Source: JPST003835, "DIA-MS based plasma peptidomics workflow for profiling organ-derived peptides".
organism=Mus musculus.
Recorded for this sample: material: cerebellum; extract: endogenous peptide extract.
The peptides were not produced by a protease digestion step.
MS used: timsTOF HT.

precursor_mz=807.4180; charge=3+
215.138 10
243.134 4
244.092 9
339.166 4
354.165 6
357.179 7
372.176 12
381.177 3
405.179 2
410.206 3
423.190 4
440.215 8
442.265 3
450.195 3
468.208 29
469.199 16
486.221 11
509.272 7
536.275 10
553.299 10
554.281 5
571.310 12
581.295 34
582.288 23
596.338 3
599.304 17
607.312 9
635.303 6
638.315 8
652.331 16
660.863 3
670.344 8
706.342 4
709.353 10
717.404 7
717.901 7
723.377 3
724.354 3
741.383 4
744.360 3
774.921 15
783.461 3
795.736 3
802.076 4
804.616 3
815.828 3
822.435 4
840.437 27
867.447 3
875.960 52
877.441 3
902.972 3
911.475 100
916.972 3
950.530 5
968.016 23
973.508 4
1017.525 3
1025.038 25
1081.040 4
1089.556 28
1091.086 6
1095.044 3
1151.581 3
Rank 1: ELENLAAMDLELQKIAEKFSQ (prob. 0.99)
Chemical formula: C106H174N26O36S | Intensity explained: 78% | Backbone bonds with an ion: 16 of 20 | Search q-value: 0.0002 | Precursor neutral mass: 2419.232 Da | Order taken from the database: E1-L2, L12-Q13, F19-Q21
Labelled peaks:
215.138 10 a2
243.134 4 b2
244.092 9 internal EN
339.166 4 internal LEN-H2O
354.165 6 b3-H2O
357.179 7 internal LEN
372.176 12 b3
381.177 3 y3
405.179 2 unknown
410.206 3 unknown
423.190 4 unknown
440.215 8 unknown
442.265 3 internal KIAE
450.195 3 unknown
468.208 29 b4-H2O
469.199 16 unknown
486.221 11 b4
509.272 7 y4
536.275 10 unknown
553.299 10 unknown
554.281 5 unknown
571.310 12 a5
581.295 34 b5-H2O
582.288 23 unknown
596.338 3 y10²⁺
599.304 17 b5
607.312 9 unknown
635.303 6 unknown
638.315 8 y5
652.331 16 b6-H2O
660.863 3 y11²⁺
670.344 8 b6
706.342 4 unknown
709.353 10 y6
717.404 7 y12²⁺
717.901 7 y12²⁺+i
723.377 3 unknown
724.354 3 b7-NH3
741.383 4 b7
744.360 3 unknown
774.921 15 y13²⁺
783.461 3 unknown
795.736 3 unknown
802.076 4 unknown
804.616 3 unknown
815.828 3 unknown
822.435 4 y7
840.437 27 y14²⁺
867.447 3 y15-NH3²⁺
875.960 52 y15²⁺
877.441 3 unknown
902.972 3 unknown
911.475 100 y16²⁺
916.972 3 unknown
950.530 5 y8
968.016 23 y17²⁺
973.508 4 unknown
1017.525 3 unknown
1025.038 25 y18²⁺
1081.040 4 y19-NH3²⁺
1089.556 28 y19²⁺
1091.086 6 unknown
1095.044 3 unknown
1151.581 3 unknown